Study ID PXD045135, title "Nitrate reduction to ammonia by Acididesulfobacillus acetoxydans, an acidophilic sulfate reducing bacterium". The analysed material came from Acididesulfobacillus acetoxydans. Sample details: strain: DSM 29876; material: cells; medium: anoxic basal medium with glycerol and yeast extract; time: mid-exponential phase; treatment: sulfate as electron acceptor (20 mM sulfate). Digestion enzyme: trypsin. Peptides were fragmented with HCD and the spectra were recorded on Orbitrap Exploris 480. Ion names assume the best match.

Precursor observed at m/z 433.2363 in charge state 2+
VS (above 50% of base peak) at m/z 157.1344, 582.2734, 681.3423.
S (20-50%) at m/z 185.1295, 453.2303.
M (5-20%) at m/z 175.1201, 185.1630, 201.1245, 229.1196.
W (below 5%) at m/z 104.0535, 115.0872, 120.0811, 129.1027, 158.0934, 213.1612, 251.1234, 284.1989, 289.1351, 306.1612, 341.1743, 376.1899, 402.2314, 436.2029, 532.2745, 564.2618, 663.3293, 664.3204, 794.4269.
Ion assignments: 175.12 y1; 306.16 y2; 453.23 y3; 582.27 y4; 681.34 y5; 341.17 y5^2; 794.43 y6; 185.13 b2; 284.20 b3; 158.09 y1-NH3; 289.14 y2-NH3; 436.20 y3-NH3; 564.26 y4-H2O; 663.33 y5-H2O; 664.32 y5-NH3; 157.13 a2; 201.12 internal VE-CO; 213.16 internal LV; 229.12 internal VE; 376.19 internal VEF; 104.05 immonium M; 120.08 immonium F
Top candidate: ALVEFMR (confidence 0.99)
Mods: none | Chemical formula: C39H64N10O10S | Monoisotopic mass: 864.4528 Da | Mass error: +6.1 ppm | Intensity explained: 96% | Backbone bonds with an ion: 6 of 6 | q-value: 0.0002 | Protein: Phosphoserine aminotransferase (serC, A0A8S0XUR1) | Location: 344-350 | Taxon: Acididesulfobacillus acetoxydans | Precursor neutral mass: 864.458 Da